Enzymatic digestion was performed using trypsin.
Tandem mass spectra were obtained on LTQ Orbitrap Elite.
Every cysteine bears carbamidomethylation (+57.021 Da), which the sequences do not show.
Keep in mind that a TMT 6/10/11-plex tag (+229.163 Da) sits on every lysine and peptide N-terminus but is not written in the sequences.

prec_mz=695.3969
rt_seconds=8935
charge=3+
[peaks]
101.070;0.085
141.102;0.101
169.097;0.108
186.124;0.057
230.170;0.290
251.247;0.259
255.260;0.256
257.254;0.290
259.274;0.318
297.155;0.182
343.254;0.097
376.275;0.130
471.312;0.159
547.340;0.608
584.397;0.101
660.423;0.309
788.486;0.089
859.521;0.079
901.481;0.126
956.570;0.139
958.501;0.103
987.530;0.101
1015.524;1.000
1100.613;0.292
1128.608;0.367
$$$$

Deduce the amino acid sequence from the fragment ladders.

The precursor at m/z 695.3969 with charge 3+ has a neutral mass of 2083.169 Da.

The y ladder begins at 19.018 (water plus a proton) and is read from the C-terminus:
y1 376.275: +357.257 = K(+229.16)
y3 547.340: +171.065 = a gap that fits G + N (order open)
y4 660.423: +113.083 = L/I
y5 788.486: +128.063 = Q
y6 859.521: +71.035 = A
y7 956.570: +97.049 = P
Mass difference, last y ion to MH+: 1127.61 = an unassigned stretch

Series: b; read from: N-terminus; start: a proton (1.007):
b1 343.254: +342.247 = L/I with the terminal +229.16
b2 471.312: +128.058 = Q
b3 584.397: +113.085 = L/I
b(n) 901.481: +317.084 = an unassigned stretch
b(n) 958.501: +57.020 = G
b(n) 1015.524: +57.023 = G
b(n) 1128.608: +113.084 = L/I

The steps fix LQL[317.084]GGLPAQL[171.065]K, where a mass stands for residues that they leave open. L is written for L/I.

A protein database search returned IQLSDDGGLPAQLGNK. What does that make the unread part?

- SDD: calculated 317.086, observed 317.084
- GN: calculated 171.064, observed 171.065
The peptide's calculated mass is 2083.168 Da.

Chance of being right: 0.99
Ions assigned: 101.070 (imm(Q)), 141.102 (int PA-CO), 169.097 (int PA), 230.170 (tag ion), 297.155 (int PAQ), 343.254 (b1+), 376.275 (y1+), 471.312 (b2+), 547.340 (y3+), 584.397 (b3+), 660.423 (y4+), 788.486 (y5+), 859.521 (y6+), 901.481 (b6+), 956.570 (y7+), 958.501 (b7+), 987.530 (a8+), 1015.524 (b8+), 1100.613 (a9+), 1128.608 (b9+)